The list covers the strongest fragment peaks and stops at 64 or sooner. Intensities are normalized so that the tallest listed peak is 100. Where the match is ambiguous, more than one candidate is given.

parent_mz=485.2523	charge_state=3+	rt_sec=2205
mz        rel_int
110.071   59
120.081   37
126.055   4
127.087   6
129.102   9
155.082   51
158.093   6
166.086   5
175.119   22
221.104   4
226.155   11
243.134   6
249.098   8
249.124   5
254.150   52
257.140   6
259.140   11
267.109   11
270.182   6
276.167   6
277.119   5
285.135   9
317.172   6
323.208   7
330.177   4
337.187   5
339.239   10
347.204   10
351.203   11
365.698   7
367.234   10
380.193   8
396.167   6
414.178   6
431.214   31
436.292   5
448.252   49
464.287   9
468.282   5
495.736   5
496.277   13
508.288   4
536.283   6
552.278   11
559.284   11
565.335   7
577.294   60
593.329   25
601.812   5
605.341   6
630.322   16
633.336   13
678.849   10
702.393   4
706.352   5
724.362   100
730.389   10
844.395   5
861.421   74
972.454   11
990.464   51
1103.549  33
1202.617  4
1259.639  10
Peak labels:
- 110.071: imm(H)
- 120.081: imm(F)
- 127.087: internal PG-CO
- 155.082: internal PG
- 158.093: y1-NH3
- 175.119: y1
- 243.134: internal LE
- 249.098: internal EH-H2O
- 249.124: internal FE-CO
- 254.150: internal PGV
- 257.140: internal HF-CO
- 259.140: y2-NH3
- 267.109: internal EH
- 270.182: internal GVL
- 276.167: y2
- 277.119: internal FE
- 285.135: internal HF
- 323.208: a4
- 330.177: y3-NH3
- 347.204: y3
- 351.203: b4
- 365.698: b7(2+)
- 367.234: internal PGVL
- 380.193: internal LEH
- 396.167: internal EHF-H2O
- 414.178: internal EHF
- 431.214: y7(2+)
- 436.292: a5
- 448.252: y4
- 464.287: b5
- 495.736: y8(2+)
- 496.277: internal PGVLE
- 552.278: y9(2+)
- 559.284: y5-H2O
- 565.335: a6
- 577.294: y5
- 593.329: b6
- 601.812: y10(2+)
- 630.322: y11(2+)
- 633.336: internal PGVLEH
- 678.849: y12(2+)
- 702.393: a7
- 706.352: y6-H2O
- 724.362: y6
- 730.389: b7
- 844.395: y7-NH3
- 861.421: y7
- 972.454: y8-H2O
- 990.464: y8
- 1103.549: y9
- 1202.617: y10
- 1259.639: y11
Best match: PPGVLEHFETATR
Probability correct: 0.99
Theoretical neutral mass: 1452.7361 Da | Backbone bonds with an ion: 12 of 12 | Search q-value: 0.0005 | Precursor neutral mass: 1452.735 Da | Cleavage: one end was not made by the enzyme | Order taken from the database: none

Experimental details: This sample is of Scylla paramamosain origin. The enzyme used for digestion was trypsin. The spectra come from Orbitrap Fusion Lumos, and fragmentation was by HCD.